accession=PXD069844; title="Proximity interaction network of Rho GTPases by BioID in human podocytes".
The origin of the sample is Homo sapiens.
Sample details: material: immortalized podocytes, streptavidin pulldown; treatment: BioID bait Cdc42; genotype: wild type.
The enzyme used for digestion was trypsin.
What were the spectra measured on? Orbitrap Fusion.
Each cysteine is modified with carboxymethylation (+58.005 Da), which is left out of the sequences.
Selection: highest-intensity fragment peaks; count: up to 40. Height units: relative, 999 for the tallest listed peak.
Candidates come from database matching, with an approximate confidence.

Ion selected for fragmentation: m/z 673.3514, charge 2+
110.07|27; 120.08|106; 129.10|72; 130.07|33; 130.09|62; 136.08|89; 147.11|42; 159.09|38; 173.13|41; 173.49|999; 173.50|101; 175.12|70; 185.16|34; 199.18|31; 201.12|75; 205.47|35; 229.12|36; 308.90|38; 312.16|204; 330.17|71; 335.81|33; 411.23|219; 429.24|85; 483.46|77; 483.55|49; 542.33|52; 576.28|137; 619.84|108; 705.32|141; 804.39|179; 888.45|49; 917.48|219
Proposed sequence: (fo)-SITVLVEGENTR (0.75); else S(fo)ITVLVEGENTR (0.05); else SIT(fo)VLVEGENTR (0.05)
Too few site-determining ions to place the modification firmly.
Protein: DNA replication licensing factor MCM7 (MCM7, P33993)
Protein positions: 252-263
Peaks accounted for (best match): 175.12 is y1 +R; 576.28 is y5; 705.32 is y6 +E; 804.39 is y7 +V; 917.48 is y8 +L; 229.12 is b2 +(fo)-SI; 330.17 is b3 +T; 429.24 is b4 +V; 542.33 is b5 +L; 312.16 is b3-H2O; 411.23 is b4-H2O; 201.12 is a2